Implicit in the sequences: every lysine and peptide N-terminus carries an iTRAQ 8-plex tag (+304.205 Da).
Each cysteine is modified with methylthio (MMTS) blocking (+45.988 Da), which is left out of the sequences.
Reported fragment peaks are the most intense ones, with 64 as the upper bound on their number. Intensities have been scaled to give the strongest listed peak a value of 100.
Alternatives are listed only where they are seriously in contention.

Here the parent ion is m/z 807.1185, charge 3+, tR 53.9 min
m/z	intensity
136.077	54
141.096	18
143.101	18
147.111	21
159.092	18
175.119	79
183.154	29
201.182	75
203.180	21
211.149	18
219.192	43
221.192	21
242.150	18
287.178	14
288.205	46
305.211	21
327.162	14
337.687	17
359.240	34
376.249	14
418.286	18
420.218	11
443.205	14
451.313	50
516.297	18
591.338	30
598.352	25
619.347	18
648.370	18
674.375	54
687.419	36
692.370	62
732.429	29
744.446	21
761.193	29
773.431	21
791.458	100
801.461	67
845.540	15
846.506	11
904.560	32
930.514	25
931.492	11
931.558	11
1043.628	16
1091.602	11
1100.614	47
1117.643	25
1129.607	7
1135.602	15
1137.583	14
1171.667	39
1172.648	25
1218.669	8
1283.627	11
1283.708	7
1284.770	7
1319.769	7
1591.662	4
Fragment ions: y1 +R (175.12), y2 +L (288.21), y3 +A (359.24), y6 +SQL (687.42), y7 +G (744.45), y8 +G (801.46), y9 +E (930.51), y11 +GL (1100.61), y12 +A (1171.67), b1 +A (376.25), b4 +GSA (591.34), b6 +TV (791.46), b7 +L (904.56), b12 (1319.77), b5-H2O (674.38), b6-H2O (773.43), b10-H2O (1117.64), internal IAG (242.15)
Likeliest peptide: AGSATVLSGSIAGLEGGSQLALR - very strong
Error: -2.0 ppm | Explained intensity: 45% | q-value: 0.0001 | Protein match: Unconventional myosin-XVIIIa (MYO18A, Q92614) | Neutral mass: 2418.334 Da

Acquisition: The sample under study is from Homo sapiens. Sample details: strain: Calu-3; material: cells. The digesting enzyme was trypsin. Instrument = TripleTOF 5600.